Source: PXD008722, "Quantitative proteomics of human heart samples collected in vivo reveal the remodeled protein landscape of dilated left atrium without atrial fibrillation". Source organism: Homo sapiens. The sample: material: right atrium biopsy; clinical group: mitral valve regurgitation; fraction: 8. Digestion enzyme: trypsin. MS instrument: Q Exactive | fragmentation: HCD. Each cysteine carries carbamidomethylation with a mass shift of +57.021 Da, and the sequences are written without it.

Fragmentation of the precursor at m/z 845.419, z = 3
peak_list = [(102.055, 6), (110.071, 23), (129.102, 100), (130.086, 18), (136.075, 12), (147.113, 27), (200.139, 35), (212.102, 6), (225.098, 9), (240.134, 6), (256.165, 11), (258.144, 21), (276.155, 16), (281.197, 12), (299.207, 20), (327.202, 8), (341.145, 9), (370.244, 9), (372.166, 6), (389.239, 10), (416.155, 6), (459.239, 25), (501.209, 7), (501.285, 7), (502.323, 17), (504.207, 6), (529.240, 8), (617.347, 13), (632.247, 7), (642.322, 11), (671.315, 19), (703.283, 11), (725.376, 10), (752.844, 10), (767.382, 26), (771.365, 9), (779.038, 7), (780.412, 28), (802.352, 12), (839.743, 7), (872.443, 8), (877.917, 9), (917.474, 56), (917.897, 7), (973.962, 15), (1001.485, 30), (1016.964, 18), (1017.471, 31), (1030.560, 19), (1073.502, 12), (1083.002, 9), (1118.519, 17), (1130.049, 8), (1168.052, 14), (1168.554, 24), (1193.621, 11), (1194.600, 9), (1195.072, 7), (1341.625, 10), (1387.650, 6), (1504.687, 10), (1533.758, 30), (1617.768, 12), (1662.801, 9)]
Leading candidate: AKVAMSHFEPNEYIHYDLLEK
Confidence in the match: 99%
Other possibilities: none
Modifications: none; Elemental formula: C116H172N28O34S; Calculated mass: 2533.2311 Da; Cleavages seen: 17 of 20; Source protein: Aconitate hydratase, mitochondrial (ACO2, Q99798); Precursor neutral mass: 2533.235 Da; Order not fixed by the main ion series: A1-K2, P10-E12
Fragment matches: 147.113 y1 | 276.155 y2 | 389.239 y3 | 502.323 y4 | 617.347 y5 | 780.412 y6 | 917.474 y7 | 459.239 y7^2 | 1030.560 y8 | 1193.621 y9 | 1533.758 y12 | 767.382 y12^2 | 1662.801 y13 | 973.962 y15^2 | 1083.002 y17^2 | 1118.519 y18^2 | 1168.052 y19^2 | 779.038 y19^3 | 200.139 b2 | 299.207 b3 | 370.244 b4 | 501.285 b5 | 725.376 b7 | 872.443 b8 | 1001.485 b9 | 1341.625 b12 | 671.315 b12^2 | 1504.687 b13 | 752.844 b13^2 | 1617.768 b14 | 877.917 b15^2 | 1016.964 b17^2 | 1073.502 b18^2 | 1130.049 b19^2 | 129.102 y1-18 | 130.086 y1-17 | 258.144 y2-18 | 281.197 b3-18 | 839.743 precursor-17^3 | 212.102 internal-PN | 225.098 internal-SH | 341.145 internal-EPN | 372.166 internal-SHF | 416.155 internal-HYD | 501.209 internal-SHFE | 504.207 internal-PNEY | 529.240 internal-IHYD | 102.055 immonium E | 110.071 immonium H | 136.075 immonium Y | 1017.471 b17^2 M+1 | 1168.554 y19^2 M+1